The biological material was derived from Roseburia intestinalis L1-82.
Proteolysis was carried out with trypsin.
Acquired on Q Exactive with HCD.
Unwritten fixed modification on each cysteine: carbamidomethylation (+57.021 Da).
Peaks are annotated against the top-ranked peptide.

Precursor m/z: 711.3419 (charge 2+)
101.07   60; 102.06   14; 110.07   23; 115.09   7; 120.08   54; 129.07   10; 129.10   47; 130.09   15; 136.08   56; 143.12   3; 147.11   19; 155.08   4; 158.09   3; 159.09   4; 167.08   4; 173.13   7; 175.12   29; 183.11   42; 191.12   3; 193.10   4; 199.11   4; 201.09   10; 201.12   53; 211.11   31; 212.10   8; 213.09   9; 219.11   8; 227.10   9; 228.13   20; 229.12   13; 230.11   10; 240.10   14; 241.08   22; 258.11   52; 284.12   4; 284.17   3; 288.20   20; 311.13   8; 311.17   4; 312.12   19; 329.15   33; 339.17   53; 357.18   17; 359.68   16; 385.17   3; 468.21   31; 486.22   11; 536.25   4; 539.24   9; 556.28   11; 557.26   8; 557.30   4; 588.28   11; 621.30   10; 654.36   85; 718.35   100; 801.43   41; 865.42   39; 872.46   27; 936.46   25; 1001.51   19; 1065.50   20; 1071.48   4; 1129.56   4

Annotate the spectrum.
718.35 is y6; 654.36 is y6-64; 101.07 is Q immonium; 120.08 is F immonium; 201.12 is a2; 339.17 is b3-18; 258.11 is int. QE; 801.43 is y7-64; 865.42 is y7; 329.15 is int. QEA; 468.21 is b4-18; 211.11 is b2-18; 175.12 is y1; 872.46 is y8-64; 936.46 is y8; 1065.50 is y9; 288.20 is y2; 228.13 is int. VQ; 1001.51 is y9-64; 357.18 is b3; 359.68 is y6(2+); 102.06 is a1; 240.10 is int. QE-18; 229.12 is b2; 588.28 is y10-18(2+); 486.22 is b4; 201.09 is int. EA; 621.30 is y5; 230.11 is int. QE-28; 539.24 is b5-18; 311.13 is int. QEA-18; 219.11 is int. AF; 557.26 is b5; 1129.56 is y10-64; 155.08 is int. PG; 557.30 is y5-64; 158.09 is y1-17; 191.12 is int. AF-28

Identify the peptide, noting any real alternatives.
EVQEAFPGM[+15.9949]EIR
Reliability: high

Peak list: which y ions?
y1, y2, y5, y6, y7, y8 and y9.

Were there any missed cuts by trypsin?
None.

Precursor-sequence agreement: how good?
Referenced to the computed m/z of 711.3401, the error is +2.5 ppm.

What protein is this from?
DegV domain-containing protein (RIL182_01630, C7G7Z9), residues 250 to 261.